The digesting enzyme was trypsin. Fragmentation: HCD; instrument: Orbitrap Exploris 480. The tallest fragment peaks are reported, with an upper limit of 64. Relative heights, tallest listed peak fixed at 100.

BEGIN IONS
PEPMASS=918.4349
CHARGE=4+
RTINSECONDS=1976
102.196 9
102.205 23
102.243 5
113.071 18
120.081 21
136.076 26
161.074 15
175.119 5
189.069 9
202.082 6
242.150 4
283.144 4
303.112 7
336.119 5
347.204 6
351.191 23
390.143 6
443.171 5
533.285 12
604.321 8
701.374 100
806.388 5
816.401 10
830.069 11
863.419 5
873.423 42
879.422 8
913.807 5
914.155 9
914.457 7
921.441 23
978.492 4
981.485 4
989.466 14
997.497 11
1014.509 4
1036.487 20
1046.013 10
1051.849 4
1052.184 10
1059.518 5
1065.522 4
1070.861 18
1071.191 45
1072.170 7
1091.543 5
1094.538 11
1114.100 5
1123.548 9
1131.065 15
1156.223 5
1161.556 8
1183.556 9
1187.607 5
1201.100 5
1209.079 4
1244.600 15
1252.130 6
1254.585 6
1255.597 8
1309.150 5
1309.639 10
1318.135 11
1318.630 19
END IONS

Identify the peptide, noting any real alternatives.
GMNSAGYGMGKDQLGLIHDRDTVAFYGDPAWTAR - 0.99

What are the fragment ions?
175.119: y1 | 347.204: y3 | 533.285: y4 | 604.321: y5 | 701.374: y6 | 351.191: y6++ | 816.401: y7 | 873.423: y8 | 1036.487: y9 | 1183.556: y10 | 1254.585: y11 | 863.419: y15++ | 989.466: y17++ | 1046.013: y18++ | 1131.065: y20++ | 1187.607: y21++ | 1309.150: y23++ | 978.492: y26+++ | 997.497: y27+++ | 1051.849: y28+++ | 1070.861: y29+++ | 1094.538: y30+++ | 1123.548: y31+++ | 1161.556: y32+++ | 189.069: b2 | 303.112: b3 | 390.143: b4 | 1209.079: b23++ | 806.388: b23+++ | 1244.600: b24++ | 830.069: b24+++ | 1318.135: b25++ | 443.171: b5-H2O | 161.074: a2 | 202.082: int. NS | 242.150: int. QL | 336.119: int. YGD | 120.081: imm(F) | 136.076: imm(Y) | 1052.184: y28+++ iso1 | 1071.191: y29+++ iso1 | 1255.597: y11 iso1 | 1318.630: b25++ iso1

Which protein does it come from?
Peptidase M16 domain protein (Amuc_0576, B2UPD6), residues 1320 to 1353.

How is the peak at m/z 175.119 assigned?
Ion: y1. m/z: 175.119. Corresponds to the last residue (R), charge 1+.

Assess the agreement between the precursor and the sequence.
The computed m/z is 918.4346; the error is therefore +0.3 ppm.